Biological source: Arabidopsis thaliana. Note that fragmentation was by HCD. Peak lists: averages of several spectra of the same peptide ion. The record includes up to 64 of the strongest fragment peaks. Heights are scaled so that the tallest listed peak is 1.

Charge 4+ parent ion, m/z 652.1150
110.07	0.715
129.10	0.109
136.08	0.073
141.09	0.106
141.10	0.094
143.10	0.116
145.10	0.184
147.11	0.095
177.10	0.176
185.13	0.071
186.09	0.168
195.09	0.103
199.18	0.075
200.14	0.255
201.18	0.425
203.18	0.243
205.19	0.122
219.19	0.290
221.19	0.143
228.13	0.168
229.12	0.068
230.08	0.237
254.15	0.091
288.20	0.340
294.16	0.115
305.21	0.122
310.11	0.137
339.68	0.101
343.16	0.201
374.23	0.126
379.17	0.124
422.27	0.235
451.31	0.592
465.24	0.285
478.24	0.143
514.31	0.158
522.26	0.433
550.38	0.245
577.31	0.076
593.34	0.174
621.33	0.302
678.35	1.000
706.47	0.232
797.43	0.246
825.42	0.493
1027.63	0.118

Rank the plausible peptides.
* [+304.2054]-C[+57.0215]GVGFIANLDNIPSHGVVK[+304.2054] [0.99]

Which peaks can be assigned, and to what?
y1	451.31
y2	550.38
y4	706.47
y5(2+)	422.27
y7	1027.63
y7(2+)	514.31
b1	465.24
b2	522.26
b3	621.33
b4	678.35
b5	825.42
a3	593.34
a5	797.43
internal IA	185.13
internal AN	186.09
internal HG	195.09
internal NL-CO	200.14
internal NL	228.13
internal LD	229.12
internal DN	230.08
internal HGV	294.16
internal NLD	343.16
internal PSHG	379.17
internal PSHGV	478.24
internal PSHGVV	577.31
H immonium	110.07
whole tag	305.21